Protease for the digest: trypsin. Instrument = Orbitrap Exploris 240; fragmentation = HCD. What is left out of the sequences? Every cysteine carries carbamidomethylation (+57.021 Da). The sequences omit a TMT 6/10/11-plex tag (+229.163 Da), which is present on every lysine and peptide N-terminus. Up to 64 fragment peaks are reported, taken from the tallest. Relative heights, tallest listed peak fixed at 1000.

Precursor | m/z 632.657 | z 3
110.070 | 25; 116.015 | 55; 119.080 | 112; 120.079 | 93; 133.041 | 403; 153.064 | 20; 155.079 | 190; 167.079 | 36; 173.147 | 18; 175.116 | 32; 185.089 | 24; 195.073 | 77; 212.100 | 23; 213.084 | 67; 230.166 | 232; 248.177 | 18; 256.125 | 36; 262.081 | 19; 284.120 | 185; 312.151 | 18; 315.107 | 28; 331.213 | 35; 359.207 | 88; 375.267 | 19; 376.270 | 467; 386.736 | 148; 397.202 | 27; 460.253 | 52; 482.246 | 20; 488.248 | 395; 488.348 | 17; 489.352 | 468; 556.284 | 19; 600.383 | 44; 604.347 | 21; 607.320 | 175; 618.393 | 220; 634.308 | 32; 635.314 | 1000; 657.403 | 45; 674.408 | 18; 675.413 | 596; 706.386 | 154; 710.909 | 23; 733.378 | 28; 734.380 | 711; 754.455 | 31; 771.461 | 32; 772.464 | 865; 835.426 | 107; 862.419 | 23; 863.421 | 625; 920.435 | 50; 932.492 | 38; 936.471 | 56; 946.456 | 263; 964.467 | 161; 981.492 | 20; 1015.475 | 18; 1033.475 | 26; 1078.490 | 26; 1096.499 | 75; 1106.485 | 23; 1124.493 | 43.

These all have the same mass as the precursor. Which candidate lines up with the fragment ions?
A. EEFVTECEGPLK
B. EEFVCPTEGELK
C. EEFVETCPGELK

Answer: C

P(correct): 99%
Labelled peaks: 376.270 [y1 +K], 489.352 [y2 +L], 618.393 [y3 +E], 675.413 [y4 +G], 772.464 [y5 +P], 386.736 [y5^2], 932.492 [y6 +C], 359.207 [b1 +E], 488.248 [b2 +E], 635.314 [b3 +F], 734.380 [b4 +V], 863.421 [b5 +E], 964.467 [b6 +T], 1124.493 [b7 +C], 600.383 [y3-18], 657.403 [y4-18], 754.455 [y5-18], 946.456 [b6-18], 1106.485 [b7-18], 331.213 [a1], 460.253 [a2], 607.320 [a3], 706.386 [a4], 835.426 [a5], 936.471 [a6], 1096.499 [a7], 155.079 [internal-PG], 262.081 [internal-TC], 284.120 [internal-PGE], 315.107 [internal-CPG], 397.202 [internal-PGEL], 120.079 [immonium F], 133.041 [immonium C(cam)], 230.166 [whole tag]